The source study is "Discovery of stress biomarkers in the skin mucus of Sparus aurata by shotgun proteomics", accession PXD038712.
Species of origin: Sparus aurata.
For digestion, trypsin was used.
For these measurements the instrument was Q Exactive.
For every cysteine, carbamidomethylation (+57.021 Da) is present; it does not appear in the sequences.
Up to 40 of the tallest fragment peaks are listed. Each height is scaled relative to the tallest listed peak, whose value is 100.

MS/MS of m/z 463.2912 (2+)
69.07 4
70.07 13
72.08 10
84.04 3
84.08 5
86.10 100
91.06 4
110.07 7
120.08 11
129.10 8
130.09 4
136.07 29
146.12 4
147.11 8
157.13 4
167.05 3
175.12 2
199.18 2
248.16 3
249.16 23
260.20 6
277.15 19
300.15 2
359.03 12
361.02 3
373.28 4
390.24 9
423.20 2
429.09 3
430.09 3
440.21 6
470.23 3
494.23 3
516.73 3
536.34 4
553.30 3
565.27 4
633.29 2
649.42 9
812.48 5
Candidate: IYLYLIK
Assignment confidence: confident
Chemical formula: C48H76N8O10
Theoretical neutral mass: 924.5684 Da
Precursor error: -0.6 ppm
Cleavages seen: 6 of 6
From protein: Glycine--tRNA ligase (GARS1, A0A671WH87)
Location: 431-437
Taxon: Sparus aurata
Residues whose order the peaks leave open: none
Ion assignments:
69.07 4 ?
70.07 13 ?
72.08 10 ?
84.04 3 ?
84.08 5 Imm-K-NH3
86.10 100 Imm-L/I
91.06 4 ?
110.07 7 ?
120.08 11 ?
129.10 8 y1-H2O
130.09 4 y1-NH3
136.07 29 Imm-Y
146.12 4 ?
147.11 8 y1
157.13 4 ?
167.05 3 ?
175.12 2 ?
199.18 2 ?
248.16 3 ?
249.16 23 a2
260.20 6 y2
277.15 19 b2
300.15 2 ?
359.03 12 ?
361.02 3 ?
373.28 4 y3
390.24 9 b3
423.20 2 ?
429.09 3 ?
430.09 3 ?
440.21 6 internal-YLY
470.23 3 ?
494.23 3 ?
516.73 3 ?
536.34 4 y4
553.30 3 b4
565.27 4 ?
633.29 2 ?
649.42 9 y5
812.48 5 y6